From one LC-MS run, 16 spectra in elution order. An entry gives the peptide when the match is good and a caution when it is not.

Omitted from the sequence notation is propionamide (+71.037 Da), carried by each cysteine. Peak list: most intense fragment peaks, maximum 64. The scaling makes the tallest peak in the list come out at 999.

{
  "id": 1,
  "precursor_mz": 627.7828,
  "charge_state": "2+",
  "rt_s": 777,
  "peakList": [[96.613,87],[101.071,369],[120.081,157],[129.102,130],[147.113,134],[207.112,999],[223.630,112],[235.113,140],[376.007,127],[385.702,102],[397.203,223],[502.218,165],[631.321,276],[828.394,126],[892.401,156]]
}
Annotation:
| m/z | ion |
|---|---|
| 147.113 | y1 +K |
| 397.203 | y3 +YS |
| 631.321 | y5 +PH |
| 892.401 | y7 +NM[Oxidation] |
| 129.102 | y1-H2O |
| 828.394 | y7-CH4SO |
| 502.218 | y8-NH3++ |
| 207.112 | a2 |
| 101.071 | imm. Q |
| 120.081 | imm. F |
Best match: SFQNM[Oxidation]PHYSK (prob. 0.90)
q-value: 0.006
Species: Bos taurus

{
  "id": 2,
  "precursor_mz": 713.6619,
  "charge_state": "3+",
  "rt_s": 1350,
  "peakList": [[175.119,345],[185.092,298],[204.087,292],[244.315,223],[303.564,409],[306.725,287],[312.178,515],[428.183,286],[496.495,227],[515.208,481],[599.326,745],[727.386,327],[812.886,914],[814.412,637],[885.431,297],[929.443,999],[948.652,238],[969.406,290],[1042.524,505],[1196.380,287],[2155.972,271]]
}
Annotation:
| m/z | ion |
|---|---|
| 175.119 | y1 +R |
| 312.178 | y2 +H |
| 599.326 | y5 +STV |
| 727.386 | y6 +Q |
| 814.412 | y7 +S |
| 929.443 | y8 +D |
| 1042.524 | y9 +L |
| 812.886 | y14++ |
| 185.092 | b2 +SP |
| 428.183 | b4 +DQ |
| 515.208 | b5 +S |
Best match: SPDQSPNQDQLDSQSTVHR (prob. 0.99)
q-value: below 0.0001
Species: Bos taurus

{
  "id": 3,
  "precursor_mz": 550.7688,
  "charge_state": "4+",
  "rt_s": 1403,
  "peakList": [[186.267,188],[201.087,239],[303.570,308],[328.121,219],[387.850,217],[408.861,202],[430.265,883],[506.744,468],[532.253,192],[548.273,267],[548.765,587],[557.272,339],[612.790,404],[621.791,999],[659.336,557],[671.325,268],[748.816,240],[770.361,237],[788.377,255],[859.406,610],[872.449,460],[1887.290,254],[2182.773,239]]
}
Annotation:
| m/z | ion |
|---|---|
| 430.265 | y4 |
| 659.336 | y6 +ND |
| 788.377 | y7 +E |
| 859.406 | y8 +A |
| 506.744 | b9++ |
| 557.272 | b10++ +T |
| 621.791 | b11++ +E |
| 671.325 | b12++ +V |
| 770.361 | y7-H2O |
| 548.273 | b10-H2O++ |
| 548.765 | b10-NH3++ |
| 612.790 | b11-H2O++ |
| 201.087 | int. AE |
Best match: KAVSM[Oxidation]HEVNTEVAENDPVSK (prob. 0.90)
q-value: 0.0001
Species: Bos taurus

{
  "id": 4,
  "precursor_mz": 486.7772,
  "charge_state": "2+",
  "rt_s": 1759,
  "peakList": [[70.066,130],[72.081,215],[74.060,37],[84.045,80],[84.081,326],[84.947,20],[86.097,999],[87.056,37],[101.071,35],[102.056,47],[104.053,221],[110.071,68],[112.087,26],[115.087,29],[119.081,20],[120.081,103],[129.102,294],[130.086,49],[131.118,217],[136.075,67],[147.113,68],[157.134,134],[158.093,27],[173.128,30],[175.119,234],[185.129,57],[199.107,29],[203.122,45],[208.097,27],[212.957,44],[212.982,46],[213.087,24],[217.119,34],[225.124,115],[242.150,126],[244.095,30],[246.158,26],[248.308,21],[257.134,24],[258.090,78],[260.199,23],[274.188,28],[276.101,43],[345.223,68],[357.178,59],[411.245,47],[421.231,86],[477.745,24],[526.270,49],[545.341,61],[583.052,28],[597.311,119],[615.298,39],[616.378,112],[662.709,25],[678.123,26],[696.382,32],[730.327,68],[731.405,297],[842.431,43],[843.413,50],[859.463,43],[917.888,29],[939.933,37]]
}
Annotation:
| m/z | ion |
|---|---|
| 175.119 | y1 +R |
| 274.188 | y2 +V |
| 345.223 | y3 +A |
| 545.341 | y5 +SL |
| 616.378 | y6 +A |
| 731.405 | y7 +D |
| 859.463 | y8 +Q |
| 242.150 | b2 +LQ |
| 357.178 | b3 +D |
| 158.093 | y1-NH3 |
| 842.431 | y8-NH3 |
| 421.231 | y8-H2O++ |
| 225.124 | b2-NH3 |
| 157.134 | int. LA-CO |
| 185.129 | int. LA |
| 244.095 | int. QD |
| 72.081 | imm. V |
| 84.045 | imm. Q-NH3 |
| 86.097 | imm. L/I |
| 101.071 | imm. Q |
| 112.087 | imm. R-NH3 |
Best match: LQDASLAVR (prob. 0.99)
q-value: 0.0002
Species: Bos taurus

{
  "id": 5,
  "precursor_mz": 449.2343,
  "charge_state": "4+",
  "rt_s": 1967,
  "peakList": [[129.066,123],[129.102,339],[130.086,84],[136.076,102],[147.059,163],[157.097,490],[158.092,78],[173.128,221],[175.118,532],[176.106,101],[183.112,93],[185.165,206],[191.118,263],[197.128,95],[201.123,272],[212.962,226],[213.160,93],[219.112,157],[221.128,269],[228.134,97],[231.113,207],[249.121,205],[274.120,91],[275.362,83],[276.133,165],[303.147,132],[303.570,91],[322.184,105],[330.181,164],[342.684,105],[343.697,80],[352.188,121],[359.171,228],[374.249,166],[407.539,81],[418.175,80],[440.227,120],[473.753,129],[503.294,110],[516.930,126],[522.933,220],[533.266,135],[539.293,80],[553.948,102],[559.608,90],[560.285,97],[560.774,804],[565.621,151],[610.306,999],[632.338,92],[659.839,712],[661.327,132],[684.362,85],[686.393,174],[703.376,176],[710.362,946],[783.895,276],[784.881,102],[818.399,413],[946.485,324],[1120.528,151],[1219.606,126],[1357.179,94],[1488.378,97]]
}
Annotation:
| m/z | ion |
|---|---|
| 175.118 | y1 +R |
| 374.249 | y3 +AK |
| 503.294 | y4 +E |
| 632.338 | y5 +E |
| 703.376 | y6 +A |
| 352.188 | y6++ |
| 818.399 | y7 +D |
| 946.485 | y8 +K |
| 473.753 | y8++ |
| 1120.528 | y9 +C |
| 560.774 | y9++ |
| 1219.606 | y10 +V |
| 610.306 | y10++ |
| 659.839 | y11++ +V |
| 440.227 | y11+++ |
| 710.362 | y12++ +T |
| 783.895 | y13++ +F |
| 522.933 | y13+++ |
| 565.621 | y15+++ +GA |
| 157.097 | b2 +VG |
| 228.134 | b3 +A |
| 158.092 | y1-NH3 |
| 129.102 | a2 |
| 129.066 | int. GA |
| 173.128 | int. TV-CO |
| 183.112 | int. TV-H2O |
| 191.118 | int. AF-CO |
| 201.123 | int. TV |
| 219.112 | int. AF |
| 221.128 | int. FT-CO |
| 231.113 | int. FT-H2O |
| 249.121 | int. FT |
| 274.120 | int. VC |
| 276.133 | int. GAF |
| 303.147 | int. CK |
| 418.175 | int. CKD |
Best match: VGAFTVVCKDAEEAKR (prob. 0.99)
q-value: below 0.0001
Species: Bos taurus

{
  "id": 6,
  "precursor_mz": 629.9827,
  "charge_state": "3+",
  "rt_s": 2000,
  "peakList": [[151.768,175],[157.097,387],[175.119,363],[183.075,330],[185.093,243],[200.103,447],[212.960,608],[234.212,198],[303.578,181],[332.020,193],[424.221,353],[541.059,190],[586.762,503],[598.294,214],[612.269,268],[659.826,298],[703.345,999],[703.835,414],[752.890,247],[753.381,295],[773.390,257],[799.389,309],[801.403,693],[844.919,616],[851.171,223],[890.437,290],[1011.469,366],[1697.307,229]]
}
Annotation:
| m/z | ion |
|---|---|
| 175.119 | y1 +R |
| 753.381 | y7 |
| 890.437 | y8 +H |
| 659.826 | y13++ |
| 703.345 | y14++ +S |
| 752.890 | y15++ +V |
| 801.403 | y16++ +P |
| 844.919 | y17++ +S |
| 200.103 | b2 +AQ |
| 183.075 | b2-NH3 |
| 157.097 | int. SP-CO |
| 185.093 | int. SP |
Best match: AQSPVSGSNVAHFTSAATR (prob. 0.90)
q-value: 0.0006
Species: Bos taurus

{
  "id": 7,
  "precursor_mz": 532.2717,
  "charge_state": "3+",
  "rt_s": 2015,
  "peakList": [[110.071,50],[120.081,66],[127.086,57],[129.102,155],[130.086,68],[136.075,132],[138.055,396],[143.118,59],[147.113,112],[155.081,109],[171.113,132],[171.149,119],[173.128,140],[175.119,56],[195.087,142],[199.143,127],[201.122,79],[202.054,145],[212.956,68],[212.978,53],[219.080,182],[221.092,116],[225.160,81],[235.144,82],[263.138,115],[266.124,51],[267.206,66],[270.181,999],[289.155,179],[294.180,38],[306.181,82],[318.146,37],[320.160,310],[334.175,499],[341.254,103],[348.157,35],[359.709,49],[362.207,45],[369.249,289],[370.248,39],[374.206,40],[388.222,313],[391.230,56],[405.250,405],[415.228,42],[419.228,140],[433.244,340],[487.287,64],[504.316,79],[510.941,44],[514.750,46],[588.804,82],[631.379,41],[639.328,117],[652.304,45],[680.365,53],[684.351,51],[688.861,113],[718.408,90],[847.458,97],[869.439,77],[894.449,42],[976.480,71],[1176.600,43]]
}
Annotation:
| m/z | ion |
|---|---|
| 147.113 | y1 +K |
| 631.379 | y5 |
| 718.408 | y6 +S |
| 359.709 | y6++ |
| 847.458 | y7 +E |
| 976.480 | y8 +E |
| 1176.600 | y10 +SL |
| 588.804 | y10++ |
| 639.328 | y11++ +T |
| 688.861 | y12++ +V |
| 219.080 | b2 +AM[Oxidation] |
| 318.146 | b3 +V |
| 129.102 | y1-H2O |
| 130.086 | y1-NH3 |
| 415.228 | y7-H2O++ |
| 680.365 | y12-NH3++ |
| 155.081 | b2-CH4SO |
| 684.351 | b7-CH4SO |
Best match: AM[Oxidation]VTSLEESLNKEK (prob. 0.90)
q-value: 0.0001
Species: Bos taurus

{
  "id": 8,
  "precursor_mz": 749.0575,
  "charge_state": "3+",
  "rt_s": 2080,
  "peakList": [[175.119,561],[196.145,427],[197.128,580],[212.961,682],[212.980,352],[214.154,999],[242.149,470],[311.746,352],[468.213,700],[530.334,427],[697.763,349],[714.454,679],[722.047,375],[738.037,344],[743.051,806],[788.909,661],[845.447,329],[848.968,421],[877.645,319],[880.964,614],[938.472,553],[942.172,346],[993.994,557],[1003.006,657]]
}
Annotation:
| m/z | ion |
|---|---|
| 175.119 | y1 +R |
| 530.334 | y4 +VQK |
| 714.454 | y6 +AL |
| 788.909 | y13++ |
| 845.447 | y14++ +I |
| 880.964 | y15++ +A |
| 938.472 | y16++ +D |
| 242.149 | b2 +QI |
| 848.968 | y15-CH4SO++ |
| 993.994 | y17-NH3++ |
| 468.213 | b4-NH3 |
| 214.154 | a2 |
| 743.051 | p-H2O+++ |
Best match: QIQDAIDM[Oxidation]EKSQQALVQKR (prob. 0.90)
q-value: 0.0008

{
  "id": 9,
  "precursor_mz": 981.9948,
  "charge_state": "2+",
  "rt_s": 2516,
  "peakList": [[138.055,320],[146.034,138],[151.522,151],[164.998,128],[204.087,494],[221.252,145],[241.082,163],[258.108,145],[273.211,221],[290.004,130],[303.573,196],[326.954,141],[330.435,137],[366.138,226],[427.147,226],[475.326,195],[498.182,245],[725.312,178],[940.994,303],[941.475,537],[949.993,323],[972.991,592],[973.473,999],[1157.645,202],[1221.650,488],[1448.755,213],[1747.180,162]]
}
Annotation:
| m/z | ion |
|---|---|
| 475.326 | y4 |
| 1221.650 | y11 |
| 1448.755 | y13 +NL |
| 258.108 | b2 +QE |
| 1157.645 | y11-CH4SO |
| 241.082 | b2-NH3 |
| 427.147 | b4-NH3 |
| 498.182 | b5-NH3 |
| 725.312 | b7-NH3 |
| 949.993 | p-CH4SO++ |
| 972.991 | p-H2O++ |
| 973.473 | p-NH3++ |
Best match: QEEGANLSM[Oxidation]EALQASLKK (prob. 0.60)

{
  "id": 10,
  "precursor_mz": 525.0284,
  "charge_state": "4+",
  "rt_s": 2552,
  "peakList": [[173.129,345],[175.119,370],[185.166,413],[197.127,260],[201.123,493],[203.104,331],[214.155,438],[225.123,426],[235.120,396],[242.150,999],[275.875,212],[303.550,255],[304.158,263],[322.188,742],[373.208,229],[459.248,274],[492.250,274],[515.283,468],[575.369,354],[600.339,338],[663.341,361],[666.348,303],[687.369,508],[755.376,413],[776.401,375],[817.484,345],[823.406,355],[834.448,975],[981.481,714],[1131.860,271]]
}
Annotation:
| m/z | ion |
|---|---|
| 373.208 | y3 +PEK |
| 600.339 | y5 +AR |
| 687.369 | y6 +S |
| 834.448 | y7 +F |
| 981.481 | y8 +M[Oxidation] |
| 823.406 | y14++ |
| 242.150 | b2 +LQ |
| 225.123 | b2-NH3 |
| 214.155 | a2 |
Best match: LQLPHSVNQVM[Oxidation]FSARPEK (prob. 0.90)
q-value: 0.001
Species: Bos taurus

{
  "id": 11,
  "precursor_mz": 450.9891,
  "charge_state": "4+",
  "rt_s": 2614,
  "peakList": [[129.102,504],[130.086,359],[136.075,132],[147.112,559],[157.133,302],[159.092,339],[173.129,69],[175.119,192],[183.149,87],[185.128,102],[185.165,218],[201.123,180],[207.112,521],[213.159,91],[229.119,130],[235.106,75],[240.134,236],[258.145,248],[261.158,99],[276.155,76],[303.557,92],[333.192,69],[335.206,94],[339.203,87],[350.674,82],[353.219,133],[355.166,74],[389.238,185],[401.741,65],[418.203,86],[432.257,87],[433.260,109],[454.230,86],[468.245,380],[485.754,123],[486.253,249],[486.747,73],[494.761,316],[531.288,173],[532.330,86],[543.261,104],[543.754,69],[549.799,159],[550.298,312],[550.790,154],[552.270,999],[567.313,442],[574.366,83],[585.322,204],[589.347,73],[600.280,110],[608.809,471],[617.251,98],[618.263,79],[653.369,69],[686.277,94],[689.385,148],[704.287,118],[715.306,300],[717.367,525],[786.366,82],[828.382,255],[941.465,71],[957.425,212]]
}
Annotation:
| m/z | ion |
|---|---|
| 147.112 | y1 +K |
| 276.155 | y2 +E |
| 389.238 | y3 +L |
| 494.761 | y8++ |
| 552.270 | y9++ +D |
| 608.809 | y10++ +L |
| 258.145 | b2 +EK |
| 486.253 | b4 +LD |
| 585.322 | b5 +V |
| 129.102 | y1-H2O |
| 130.086 | y1-NH3 |
| 485.754 | y8-H2O++ |
| 543.261 | y9-H2O++ |
| 543.754 | y9-NH3++ |
| 240.134 | b2-H2O |
| 353.219 | b3-H2O |
| 468.245 | b4-H2O |
| 567.313 | b5-H2O |
| 185.165 | int. VL-CO |
| 201.123 | int. LD-CO |
| 213.159 | int. VL |
| 229.119 | int. LD |
Best match: EKLDVLDQERADLEK (prob. 0.99)
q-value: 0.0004
Species: Bos taurus

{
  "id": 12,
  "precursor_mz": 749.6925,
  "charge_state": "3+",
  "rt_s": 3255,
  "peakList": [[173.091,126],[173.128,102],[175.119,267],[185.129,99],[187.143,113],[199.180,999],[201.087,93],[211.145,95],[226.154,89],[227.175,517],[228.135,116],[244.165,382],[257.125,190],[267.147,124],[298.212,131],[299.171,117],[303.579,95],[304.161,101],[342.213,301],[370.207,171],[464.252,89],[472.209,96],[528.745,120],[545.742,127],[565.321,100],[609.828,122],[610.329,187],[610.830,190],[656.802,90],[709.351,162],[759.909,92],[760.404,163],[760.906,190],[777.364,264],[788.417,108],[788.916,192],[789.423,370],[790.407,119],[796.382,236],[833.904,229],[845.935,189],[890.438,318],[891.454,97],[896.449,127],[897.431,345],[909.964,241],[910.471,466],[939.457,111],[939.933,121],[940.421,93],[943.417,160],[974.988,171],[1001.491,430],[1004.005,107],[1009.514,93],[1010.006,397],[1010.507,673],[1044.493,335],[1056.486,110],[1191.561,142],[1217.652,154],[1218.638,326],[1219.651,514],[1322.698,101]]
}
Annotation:
| m/z | ion |
|---|---|
| 244.165 | y2 +PK |
| 464.252 | y4 +GY |
| 709.351 | y7 +GTS |
| 796.382 | y8 +S |
| 897.431 | y9 +T |
| 1044.493 | y10 +F |
| 1191.561 | y11 +F |
| 943.417 | b8 |
| 472.209 | b8++ |
| 1056.486 | b9 +I |
| 528.745 | b9++ |
| 226.154 | y2-H2O |
Best match: TKHNEMMAIFFTSGTSGYPK (prob. 0.90)
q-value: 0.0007
Species: Bos taurus

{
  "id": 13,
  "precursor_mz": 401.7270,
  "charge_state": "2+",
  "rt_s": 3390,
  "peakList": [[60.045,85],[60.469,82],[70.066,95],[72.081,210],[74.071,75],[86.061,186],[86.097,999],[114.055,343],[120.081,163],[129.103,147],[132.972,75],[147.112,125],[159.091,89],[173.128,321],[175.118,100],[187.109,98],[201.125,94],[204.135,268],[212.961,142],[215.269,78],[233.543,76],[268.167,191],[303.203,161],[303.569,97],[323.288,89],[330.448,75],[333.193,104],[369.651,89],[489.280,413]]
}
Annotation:
| m/z | ion |
|---|---|
| 147.112 | y1 +K |
| 204.135 | y2 +G |
| 303.203 | y3 +V |
| 489.280 | y4 +W |
| 114.055 | b1 +[Acetyl]-A |
| 129.103 | y1-H2O |
| 187.109 | y2-NH3 |
| 86.061 | a1 |
| 173.128 | int. SI-CO |
| 201.125 | int. SI |
| 60.045 | imm. S |
| 72.081 | imm. V |
| 86.097 | imm. L/I |
| 159.091 | imm. W |
Best match: [Acetyl]-ASIWVGK (prob. 0.99)
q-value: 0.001

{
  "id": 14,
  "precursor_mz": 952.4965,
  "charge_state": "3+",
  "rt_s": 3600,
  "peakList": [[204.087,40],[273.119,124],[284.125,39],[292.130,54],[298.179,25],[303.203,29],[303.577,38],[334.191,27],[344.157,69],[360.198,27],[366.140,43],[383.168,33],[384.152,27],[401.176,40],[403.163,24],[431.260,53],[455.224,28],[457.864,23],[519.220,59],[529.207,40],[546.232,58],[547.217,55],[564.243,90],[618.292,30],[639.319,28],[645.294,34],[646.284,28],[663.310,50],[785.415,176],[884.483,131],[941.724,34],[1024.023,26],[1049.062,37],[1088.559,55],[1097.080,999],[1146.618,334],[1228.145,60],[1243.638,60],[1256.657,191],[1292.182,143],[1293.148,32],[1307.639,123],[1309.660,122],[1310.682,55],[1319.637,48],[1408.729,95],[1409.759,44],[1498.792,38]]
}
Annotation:
| m/z | ion |
|---|---|
| 303.203 | y3 +GVK |
| 431.260 | y4 +Q |
| 785.415 | y7 +PQE |
| 884.483 | y8 +V |
| 1498.792 | y13 |
| 1097.080 | y20++ |
| 1146.618 | y21++ +V |
| 1228.145 | y22++ +Y |
| 1256.657 | y23++ +G |
| 1292.182 | y24++ +A |
| 273.119 | b3 +SGQ |
| 344.157 | b4 +A |
| 401.176 | b5 +G |
| 564.243 | b6 +Y |
| 663.310 | b7 +V |
| 1088.559 | y20-NH3++ |
| 383.168 | b5-H2O |
| 384.152 | b5-NH3 |
| 546.232 | b6-H2O |
| 547.217 | b6-NH3 |
| 645.294 | b7-H2O |
| 646.284 | b7-NH3 |
| 292.130 | int. AGY |
Best match: SGQAGYVPGNILAETRLEDVPQEQGVK (prob. 0.90)
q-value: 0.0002
Species: Bos taurus

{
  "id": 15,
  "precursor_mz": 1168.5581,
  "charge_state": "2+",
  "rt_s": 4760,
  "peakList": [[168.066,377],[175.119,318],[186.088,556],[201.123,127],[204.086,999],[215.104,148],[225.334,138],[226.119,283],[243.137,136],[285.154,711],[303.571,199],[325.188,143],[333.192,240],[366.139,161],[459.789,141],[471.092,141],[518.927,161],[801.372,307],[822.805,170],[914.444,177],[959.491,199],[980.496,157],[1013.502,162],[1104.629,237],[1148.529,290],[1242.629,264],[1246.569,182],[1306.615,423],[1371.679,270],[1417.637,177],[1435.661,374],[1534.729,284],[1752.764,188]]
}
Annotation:
| m/z | ion |
|---|---|
| 333.192 | y2 +WK |
| 801.372 | y6 |
| 914.444 | y7 +L |
| 1148.529 | y9 +AY |
| 1306.615 | y11 +GT |
| 1435.661 | y12 +E |
| 1534.729 | y13 +V |
| 186.088 | b2 +GQ |
| 285.154 | b3 +V |
| 1417.637 | y12-H2O |
| 201.123 | int. LS |
Best match: GQVIDASMVEGTAYLSSFM[Oxidation]WK (prob. 0.90)
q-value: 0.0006

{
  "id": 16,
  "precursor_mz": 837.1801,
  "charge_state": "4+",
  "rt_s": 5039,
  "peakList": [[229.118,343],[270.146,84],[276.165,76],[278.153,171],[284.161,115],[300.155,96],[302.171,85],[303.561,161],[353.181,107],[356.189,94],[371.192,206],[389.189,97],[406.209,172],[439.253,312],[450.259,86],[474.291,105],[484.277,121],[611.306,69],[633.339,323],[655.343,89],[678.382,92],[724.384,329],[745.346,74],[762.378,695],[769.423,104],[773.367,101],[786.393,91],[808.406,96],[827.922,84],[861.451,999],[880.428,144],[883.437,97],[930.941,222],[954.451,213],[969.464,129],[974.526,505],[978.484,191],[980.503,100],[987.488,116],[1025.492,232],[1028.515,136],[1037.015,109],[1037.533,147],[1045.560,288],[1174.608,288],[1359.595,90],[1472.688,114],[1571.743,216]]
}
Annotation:
| m/z | ion |
|---|---|
| 278.153 | y2 +MK |
| 406.209 | y3 +Q |
| 633.339 | y5 +NL |
| 762.378 | y6 +E |
| 861.451 | y7 +V |
| 974.526 | y8 +I |
| 1045.560 | y9 +A |
| 1174.608 | y10 +E |
| 302.171 | b3 +TLS |
| 930.941 | b19++ |
| 987.488 | b20++ +L |
| 1037.015 | b21++ +V |
| 389.189 | y3-NH3 |
| 745.346 | y6-NH3 |
| 284.161 | b3-H2O |
| 371.192 | b4-H2O |
| 484.277 | b5-H2O |
| 978.484 | b20-H2O++ |
| 229.118 | int. DL |
| 300.155 | int. VEA |
| 356.189 | int. NLQ |
Best match: TLSSISTSTDAASVVHSTDLVVEAIVENLQMK (prob. 0.90)
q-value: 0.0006
Species: Bos taurus

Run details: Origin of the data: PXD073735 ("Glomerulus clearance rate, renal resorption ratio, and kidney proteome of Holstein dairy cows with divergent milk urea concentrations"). The material is from Bos taurus. Conditions of this sample: strain: German Holstein; material: kidney cortex and medulla; medium: total mixed ration, 15% crude protein. Proteins were cut into peptides with trypsin. Mass spectrometer: Q Exactive HF.